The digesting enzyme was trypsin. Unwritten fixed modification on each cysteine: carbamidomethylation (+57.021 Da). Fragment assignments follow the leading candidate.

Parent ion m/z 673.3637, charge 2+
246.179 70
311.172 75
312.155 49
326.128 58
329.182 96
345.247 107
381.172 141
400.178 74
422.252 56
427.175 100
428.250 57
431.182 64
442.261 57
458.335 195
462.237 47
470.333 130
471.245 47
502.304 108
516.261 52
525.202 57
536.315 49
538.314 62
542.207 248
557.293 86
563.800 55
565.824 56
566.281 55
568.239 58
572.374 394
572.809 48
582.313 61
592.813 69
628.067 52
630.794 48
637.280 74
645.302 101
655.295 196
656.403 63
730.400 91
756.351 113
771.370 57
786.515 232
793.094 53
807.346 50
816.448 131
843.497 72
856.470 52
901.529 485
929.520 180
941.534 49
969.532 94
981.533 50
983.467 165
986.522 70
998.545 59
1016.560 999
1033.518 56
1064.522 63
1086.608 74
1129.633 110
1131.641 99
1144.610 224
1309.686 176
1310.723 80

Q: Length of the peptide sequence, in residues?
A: Length: 12 residues.

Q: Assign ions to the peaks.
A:
1016.56	y9
901.53	y8
572.37	y5
542.21	b5-H2O
786.52	y7
655.30	b6-H2O
458.34	y4
983.47	b9-H2O
1129.63	y10
345.25	y3
427.18	b4-H2O
329.18	LTN internal
311.17	LTN-H2O internal
246.18	y2
656.40	y6-NH3
998.55	y9-H2O
428.25	TNLV internal
442.26	y8-H2O(2+)
312.16	b3-H2O

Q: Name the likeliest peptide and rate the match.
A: ESLDDLTNLVVK
Confidence in the match: 0.99

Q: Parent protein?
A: Insulin-degrading enzyme (IDE, P14735), residues 262 to 273.

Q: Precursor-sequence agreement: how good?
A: The mass error is -0.6 ppm, as the calculated m/z is 673.3641.

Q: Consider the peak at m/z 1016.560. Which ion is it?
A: It is y9 at m/z 1016.560: the last 9 residues (DDLTNLVVK), charge 1+.